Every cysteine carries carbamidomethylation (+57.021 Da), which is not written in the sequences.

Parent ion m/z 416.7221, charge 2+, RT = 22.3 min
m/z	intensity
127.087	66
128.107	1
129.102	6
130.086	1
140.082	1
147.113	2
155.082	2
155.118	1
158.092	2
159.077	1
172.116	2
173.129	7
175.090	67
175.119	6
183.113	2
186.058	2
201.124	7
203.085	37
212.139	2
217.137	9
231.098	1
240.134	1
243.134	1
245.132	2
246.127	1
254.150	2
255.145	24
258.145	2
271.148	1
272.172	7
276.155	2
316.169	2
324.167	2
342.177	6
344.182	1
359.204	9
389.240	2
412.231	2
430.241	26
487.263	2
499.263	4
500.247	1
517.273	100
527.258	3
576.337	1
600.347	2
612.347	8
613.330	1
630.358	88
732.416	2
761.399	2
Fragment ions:
158.092: y1-NH3
159.077: int. SA
173.129: int. LS-CO
175.090: a2
175.119: y1
183.113: int. LS-H2O
201.124: int. LS
203.085: b2
217.137: int. ML-CO
245.132: int. ML
255.145: y2-NH3
272.172: y2
316.169: b3
342.177: y3-NH3
359.204: y3
412.231: y4-H2O
430.241: y4
499.263: y5-H2O
500.247: y5-NH3
517.273: y5
612.347: y6-H2O
613.330: y6-NH3
630.358: y6
761.399: y7
Possible identities:
#1 AMLSASPR - confident, 99%
Formula: C34H61N11O11S
Calculated monoisotopic mass: 831.4273 Da
Error: +2.8 ppm
Bonds covered: 7 of 7
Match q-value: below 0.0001
Protein: Carbamoyl phosphate synthase small chain (carA, A0AA86E0F3)
Location: 145-152
Measured neutral mass: 831.430 Da
Order not shown by the fragments: none

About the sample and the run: Species in the dataset: Sulfurospirillum multivorans and Sulfurospirillum cavolei NBRC 109482. Protease for the digest: trypsin. Recorded with HCD fragmentation (instrument: Orbitrap Fusion).